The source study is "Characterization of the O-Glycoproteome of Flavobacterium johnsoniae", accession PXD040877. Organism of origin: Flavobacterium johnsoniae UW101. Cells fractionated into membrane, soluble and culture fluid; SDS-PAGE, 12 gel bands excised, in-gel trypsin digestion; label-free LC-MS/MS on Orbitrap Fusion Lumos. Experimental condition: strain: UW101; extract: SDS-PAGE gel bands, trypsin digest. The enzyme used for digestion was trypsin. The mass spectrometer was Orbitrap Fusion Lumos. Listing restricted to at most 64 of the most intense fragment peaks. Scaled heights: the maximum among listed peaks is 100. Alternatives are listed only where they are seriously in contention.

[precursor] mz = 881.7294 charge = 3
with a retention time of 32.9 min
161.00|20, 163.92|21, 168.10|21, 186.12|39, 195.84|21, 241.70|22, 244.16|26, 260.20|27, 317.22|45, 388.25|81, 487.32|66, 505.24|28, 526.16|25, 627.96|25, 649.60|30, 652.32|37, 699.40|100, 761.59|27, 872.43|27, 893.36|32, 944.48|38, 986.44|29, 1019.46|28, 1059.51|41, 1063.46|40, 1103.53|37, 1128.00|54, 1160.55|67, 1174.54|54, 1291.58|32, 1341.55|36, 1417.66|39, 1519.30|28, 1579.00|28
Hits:
  FGGKDTDGDGIYDKDDAC(pam)PDVAGLK (0.75)
Precursor neutral mass: 2642.166 Da
Matched peaks: 699.40 (y7); 388.25 (y4); 487.32 (y5); 1174.54 (y11); 317.22 (y3); 1059.51 (y10); 1063.46 (b11); 1417.66 (y13); 186.12 (internal GK); 944.48 (y9); 1341.55 (b13); 893.36 (b9); 505.24 (b5); 1019.46 (y19^2); 260.20 (y2); 244.16 (y5^2)